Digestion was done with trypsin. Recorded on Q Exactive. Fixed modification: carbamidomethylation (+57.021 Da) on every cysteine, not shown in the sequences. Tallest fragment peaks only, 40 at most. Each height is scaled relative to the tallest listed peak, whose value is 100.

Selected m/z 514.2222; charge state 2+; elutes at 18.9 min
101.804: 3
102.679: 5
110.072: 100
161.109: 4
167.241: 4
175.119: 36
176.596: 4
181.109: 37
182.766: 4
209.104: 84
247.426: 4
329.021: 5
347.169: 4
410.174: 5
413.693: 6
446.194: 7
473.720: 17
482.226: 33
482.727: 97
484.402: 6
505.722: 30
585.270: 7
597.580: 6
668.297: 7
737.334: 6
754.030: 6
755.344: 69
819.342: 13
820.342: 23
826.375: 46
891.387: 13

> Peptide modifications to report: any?
Yes, report oxidation on M4.

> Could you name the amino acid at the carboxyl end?
It is arginine (R).

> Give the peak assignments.
175.119 -> y1 +R, 347.169 -> y3 +GD, 585.270 -> y5 +HT, 819.342 -> y7 +SM[+15.9949], 410.174 -> y7++, 209.104 -> b2 +HA, 755.344 -> y7-CH4SO, 826.375 -> y8-CH4SO, 181.109 -> a2, 482.226 -> precursor-CH4SO++, 110.072 -> imm H

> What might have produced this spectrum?
1) HASM[+15.9949]HTGDR	very high

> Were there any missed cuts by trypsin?
Missed cleavages: none.

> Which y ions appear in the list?
y1, y3, y5 and y7.

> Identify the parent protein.
Cytosol aminopeptidase (S-Lap1, Q9VSM6), residues 449 to 457 (not unique: other genes encoding it, 1).

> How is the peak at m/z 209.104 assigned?
Identity of m/z 209.104: b2 - the first 2 residues (HA), charge 1+.